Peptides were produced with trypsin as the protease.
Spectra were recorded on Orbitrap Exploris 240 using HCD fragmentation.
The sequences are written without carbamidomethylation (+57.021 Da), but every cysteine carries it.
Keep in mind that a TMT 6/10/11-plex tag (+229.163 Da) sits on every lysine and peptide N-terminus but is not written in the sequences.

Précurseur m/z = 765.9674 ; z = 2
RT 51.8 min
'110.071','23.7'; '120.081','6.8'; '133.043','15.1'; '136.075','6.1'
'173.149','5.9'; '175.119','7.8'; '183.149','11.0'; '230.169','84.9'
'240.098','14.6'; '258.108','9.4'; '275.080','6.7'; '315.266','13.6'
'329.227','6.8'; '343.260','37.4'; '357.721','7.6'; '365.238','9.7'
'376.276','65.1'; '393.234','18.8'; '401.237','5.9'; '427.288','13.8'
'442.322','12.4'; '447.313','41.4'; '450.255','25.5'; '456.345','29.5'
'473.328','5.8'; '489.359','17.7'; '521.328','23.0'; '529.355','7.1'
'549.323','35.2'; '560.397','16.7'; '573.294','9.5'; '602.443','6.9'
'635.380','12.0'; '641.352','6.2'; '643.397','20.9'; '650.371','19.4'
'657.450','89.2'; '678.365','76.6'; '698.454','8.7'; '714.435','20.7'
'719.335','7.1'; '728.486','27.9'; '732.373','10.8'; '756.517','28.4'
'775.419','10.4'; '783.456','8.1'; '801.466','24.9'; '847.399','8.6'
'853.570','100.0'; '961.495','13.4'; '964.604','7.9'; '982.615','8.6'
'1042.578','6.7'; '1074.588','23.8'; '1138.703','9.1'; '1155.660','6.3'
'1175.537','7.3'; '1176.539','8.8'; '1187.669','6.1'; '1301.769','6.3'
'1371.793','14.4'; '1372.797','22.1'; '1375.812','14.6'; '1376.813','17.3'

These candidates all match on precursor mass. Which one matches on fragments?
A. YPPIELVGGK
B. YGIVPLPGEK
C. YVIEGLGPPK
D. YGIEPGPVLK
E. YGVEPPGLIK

E (YGVEPPGLIK).

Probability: 0.99
Annotated peaks:
* 376.276 = y1+
* 489.359 = y2+
* 602.443 = y3+
* 756.517 = y5+
* 853.570 = y6+
* 427.288 = y6++
* 982.615 = y7+
* 1138.703 = y9+
* 393.234 = b1+
* 450.255 = b2+
* 549.323 = b3+
* 678.365 = b4+
* 775.419 = b5+
* 1042.578 = b8+
* 1155.660 = b9+
* 964.604 = y7-H2O+
* 365.238 = a1+
* 521.328 = a3+
* 650.371 = a4+
* 136.075 = Y immonium
* 230.169 = cleaved tag